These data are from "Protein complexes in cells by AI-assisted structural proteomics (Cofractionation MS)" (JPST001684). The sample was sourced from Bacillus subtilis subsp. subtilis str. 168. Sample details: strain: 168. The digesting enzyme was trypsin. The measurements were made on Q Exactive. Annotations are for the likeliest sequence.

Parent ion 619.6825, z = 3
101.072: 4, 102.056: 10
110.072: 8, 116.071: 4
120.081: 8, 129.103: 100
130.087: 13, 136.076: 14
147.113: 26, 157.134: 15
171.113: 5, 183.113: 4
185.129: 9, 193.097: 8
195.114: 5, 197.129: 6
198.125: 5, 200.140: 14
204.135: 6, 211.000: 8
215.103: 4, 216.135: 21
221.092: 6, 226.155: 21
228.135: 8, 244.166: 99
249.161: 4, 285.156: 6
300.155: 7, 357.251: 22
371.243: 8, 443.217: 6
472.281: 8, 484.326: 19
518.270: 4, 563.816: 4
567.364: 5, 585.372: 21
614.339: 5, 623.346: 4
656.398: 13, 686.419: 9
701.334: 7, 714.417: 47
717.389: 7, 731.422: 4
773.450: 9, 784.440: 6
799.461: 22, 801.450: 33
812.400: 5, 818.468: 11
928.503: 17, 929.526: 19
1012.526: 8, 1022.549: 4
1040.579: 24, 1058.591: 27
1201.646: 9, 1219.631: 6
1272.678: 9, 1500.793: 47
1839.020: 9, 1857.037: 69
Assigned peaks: y1+ +K (147.113) | y2+ +P (244.166) | y3+ +L (357.251) | y4+ +D (472.281) | y6+ +AI (656.398) | y7+ +E(me) (799.461) | y8+ +E (928.503) | b3+ +RTL (371.243) | b4+ +L (484.326) | b5+ +T (585.372) | b6+ +E (714.417) | b7+ +S (801.450) | b9+ +KE (1058.591) | b10+ +E(me) (1201.646) | b11+ +A (1272.678) | b13+ +ID (1500.793) | y1-H2O+ (129.103) | y1-NH3+ (130.087) | y2-H2O+ (226.155) | b5-H2O+ (567.364) | b9-H2O+ (1040.579) | a6+ (686.419) | a7+ (773.450) | prec+ (1857.037) | int. AI-CO (157.134) | int. AI (185.129) | int. SK-H2O (198.125) | int. E(me)A (215.103) | int. SK (216.135) | int. AID (300.155) | int. E(me)AID (443.217) | E immonium (102.056)
Matches:
#1 RTLLTESKEE(me)AIDLPK | 90%
Formula: C81H141N21O28 | Calculated monoisotopic mass: 1856.0255 Da | Share of listed intensity explained: 77% | Taxon: Bacillus subtilis | Residues whose order the peaks leave open: R1-L3